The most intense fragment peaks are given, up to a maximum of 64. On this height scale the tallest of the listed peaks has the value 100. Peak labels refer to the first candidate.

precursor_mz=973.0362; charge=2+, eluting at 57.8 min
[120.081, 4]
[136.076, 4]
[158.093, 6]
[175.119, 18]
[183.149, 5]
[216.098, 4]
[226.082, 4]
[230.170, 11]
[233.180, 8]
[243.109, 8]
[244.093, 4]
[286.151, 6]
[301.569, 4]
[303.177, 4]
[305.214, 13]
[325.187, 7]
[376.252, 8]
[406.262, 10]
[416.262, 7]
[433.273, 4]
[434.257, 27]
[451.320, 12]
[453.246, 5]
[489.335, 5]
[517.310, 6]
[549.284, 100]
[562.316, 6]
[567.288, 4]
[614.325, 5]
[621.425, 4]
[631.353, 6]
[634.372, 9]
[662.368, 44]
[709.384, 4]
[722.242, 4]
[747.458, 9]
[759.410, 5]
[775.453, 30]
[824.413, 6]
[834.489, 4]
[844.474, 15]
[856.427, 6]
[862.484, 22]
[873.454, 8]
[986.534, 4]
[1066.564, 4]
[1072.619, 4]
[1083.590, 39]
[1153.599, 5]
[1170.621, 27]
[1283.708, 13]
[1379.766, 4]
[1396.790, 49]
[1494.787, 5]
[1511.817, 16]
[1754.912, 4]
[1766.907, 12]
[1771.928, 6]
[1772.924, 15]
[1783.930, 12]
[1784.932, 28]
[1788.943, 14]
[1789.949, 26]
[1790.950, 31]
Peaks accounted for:
175.119,y1 +R
303.177,y2 +Q
416.262,y3 +L
517.310,y4 +T
631.353,y5 +N
759.410,y6 +Q
873.454,y7 +N
986.534,y8 +I
1083.590,y9 +P
1170.621,y10 +S
1283.708,y11 +L
1396.790,y12 +L
1511.817,y13 +D
434.257,b1 +[TMTpro]-E
549.284,b2 +D
662.368,b3 +L
775.453,b4 +L
862.484,b5 +S
1072.619,b7 +PI
158.093,y1-NH3
286.151,y2-NH3
614.325,y5-NH3
856.427,y7-NH3
1066.564,y9-NH3
1153.599,y10-NH3
1379.766,y12-NH3
1494.787,y13-NH3
844.474,b5-H2O
406.262,a1
634.372,a3
747.458,a4
834.489,a5
216.098,int. NT
243.109,int. NQ
325.187,int. PIN
453.246,int. PINQ
567.288,int. PINQN
305.214,cleaved tag
Peptide matches:
1. [TMTpro]-EDLLSPINQNTLQR	confident, 99%
Molecular formula: C77[13C]7H142N22[15N]2O28
Calculated monoisotopic mass: 1944.0601 Da
Share of listed intensity explained: 69%
Cleavages seen: 13 of 13
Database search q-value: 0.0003
Observed mass: 1944.058 Da
Residues the ladder does not order: none

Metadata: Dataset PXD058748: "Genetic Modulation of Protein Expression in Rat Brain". The biological source of the sample is Rattus norvegicus. Digestion of the proteins employed trypsin. Instrument used: Orbitrap Fusion. Fragmentation used: HCD.